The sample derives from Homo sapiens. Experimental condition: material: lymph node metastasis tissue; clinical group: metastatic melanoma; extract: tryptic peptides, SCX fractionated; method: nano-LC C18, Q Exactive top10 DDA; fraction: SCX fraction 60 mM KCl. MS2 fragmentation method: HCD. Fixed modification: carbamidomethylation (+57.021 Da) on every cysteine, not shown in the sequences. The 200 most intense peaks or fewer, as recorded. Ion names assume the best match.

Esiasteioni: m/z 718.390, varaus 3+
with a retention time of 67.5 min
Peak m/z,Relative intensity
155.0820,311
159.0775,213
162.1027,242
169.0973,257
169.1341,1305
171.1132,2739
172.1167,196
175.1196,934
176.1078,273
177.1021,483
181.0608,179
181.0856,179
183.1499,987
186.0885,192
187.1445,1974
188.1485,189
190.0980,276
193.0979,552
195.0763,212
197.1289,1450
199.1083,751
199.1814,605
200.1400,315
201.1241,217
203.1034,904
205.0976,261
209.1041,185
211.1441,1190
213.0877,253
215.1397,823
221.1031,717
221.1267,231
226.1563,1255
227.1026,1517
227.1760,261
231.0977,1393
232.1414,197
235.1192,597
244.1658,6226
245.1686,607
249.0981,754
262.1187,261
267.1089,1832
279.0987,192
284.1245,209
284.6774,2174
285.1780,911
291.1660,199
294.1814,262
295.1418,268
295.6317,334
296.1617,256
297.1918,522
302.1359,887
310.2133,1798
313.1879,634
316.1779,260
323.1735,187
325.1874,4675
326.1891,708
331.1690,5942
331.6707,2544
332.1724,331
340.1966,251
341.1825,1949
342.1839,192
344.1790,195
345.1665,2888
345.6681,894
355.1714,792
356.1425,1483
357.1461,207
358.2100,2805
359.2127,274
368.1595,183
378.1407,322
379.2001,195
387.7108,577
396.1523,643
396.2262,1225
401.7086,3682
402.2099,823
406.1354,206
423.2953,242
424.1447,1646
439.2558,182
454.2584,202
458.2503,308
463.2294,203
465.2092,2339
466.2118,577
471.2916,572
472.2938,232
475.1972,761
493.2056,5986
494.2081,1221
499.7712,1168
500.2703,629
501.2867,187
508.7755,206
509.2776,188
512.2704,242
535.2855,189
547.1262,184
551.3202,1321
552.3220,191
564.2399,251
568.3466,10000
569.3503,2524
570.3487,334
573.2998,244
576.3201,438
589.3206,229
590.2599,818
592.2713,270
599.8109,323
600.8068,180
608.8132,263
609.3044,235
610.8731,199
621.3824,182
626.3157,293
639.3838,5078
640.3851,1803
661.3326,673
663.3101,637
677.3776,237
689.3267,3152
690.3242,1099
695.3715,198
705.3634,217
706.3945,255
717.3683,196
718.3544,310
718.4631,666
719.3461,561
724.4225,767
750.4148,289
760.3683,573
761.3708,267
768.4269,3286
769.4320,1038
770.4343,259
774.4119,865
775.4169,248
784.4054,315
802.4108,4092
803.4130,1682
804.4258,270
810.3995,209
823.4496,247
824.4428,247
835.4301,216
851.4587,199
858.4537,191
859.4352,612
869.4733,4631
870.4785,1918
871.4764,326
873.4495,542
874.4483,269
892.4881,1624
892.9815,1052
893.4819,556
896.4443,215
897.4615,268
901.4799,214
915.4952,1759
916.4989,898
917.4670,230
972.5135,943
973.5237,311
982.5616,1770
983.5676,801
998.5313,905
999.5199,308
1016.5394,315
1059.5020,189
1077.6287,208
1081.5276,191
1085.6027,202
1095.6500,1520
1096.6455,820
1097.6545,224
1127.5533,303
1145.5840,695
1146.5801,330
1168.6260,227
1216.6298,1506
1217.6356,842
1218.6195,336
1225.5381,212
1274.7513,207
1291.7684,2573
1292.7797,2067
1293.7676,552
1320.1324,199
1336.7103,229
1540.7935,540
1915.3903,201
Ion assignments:
m/z 177.1021: b3-17(2+)
m/z 226.1563: y2-18
m/z 244.1658: y2
m/z 245.1686: y2 M+1
m/z 284.1245: internal-TEA-18
m/z 284.6774: y5(2+)
m/z 285.1780: y5(2+) M+1
m/z 302.1359: internal-TEA
m/z 310.2133: internal-PVL
m/z 325.1874: internal-PLN
m/z 326.1891: internal-PLN M+1
m/z 340.1966: y3-18
m/z 341.1825: y3-17
m/z 342.1839: y3-17 M+1
m/z 358.2100: y3
m/z 359.2127: y3 M+1
m/z 378.1407: internal-EEH-18
m/z 396.1523: internal-EEH
m/z 396.2262: internal-APLN
m/z 423.2953: internal-PVLL
m/z 463.2294: internal-EHPV
m/z 471.2916: y4
m/z 472.2938: y4 M+1
m/z 493.2056: internal-PEEH
m/z 494.2081: internal-PEEH M+1
m/z 551.3202: y5-17
m/z 552.3220: y5-17 M+1
m/z 568.3466: y5
m/z 569.3503: y5 M+1
m/z 570.3487: y5 M+2
m/z 590.2599: internal-PEEHP
m/z 639.3838: y6
m/z 640.3851: y6 M+1
m/z 689.3267: internal-PEEHPV
m/z 690.3242: internal-PEEHPV M+1
m/z 706.3945: y13-17(2+)
m/z 750.4148: y7-18
m/z 768.4269: y7
m/z 769.4320: y7 M+1
m/z 770.4343: y7 M+2
m/z 851.4587: y8-18
m/z 869.4733: y8
m/z 870.4785: y8 M+1
m/z 871.4764: y8 M+2
m/z 892.4881: y16(2+)
m/z 982.5616: y9
m/z 983.5676: y9 M+1
m/z 1077.6287: y10-18
m/z 1095.6500: y10
m/z 1096.6455: y10 M+1
m/z 1097.6545: y10 M+2
m/z 1274.7513: y12-17
m/z 1291.7684: y12
m/z 1292.7797: y12 M+1
Best match: [Carbamyl]-RVAPEEHPVLLTEAPLNPK
Estimated confidence: highly likely, 90%
Modifications: carbamylation on the N-terminus | Formula: C96H157N27O29 | Calculated monoisotopic mass: 2152.1641 Da | Backbone bonds with an ion: 11 of 18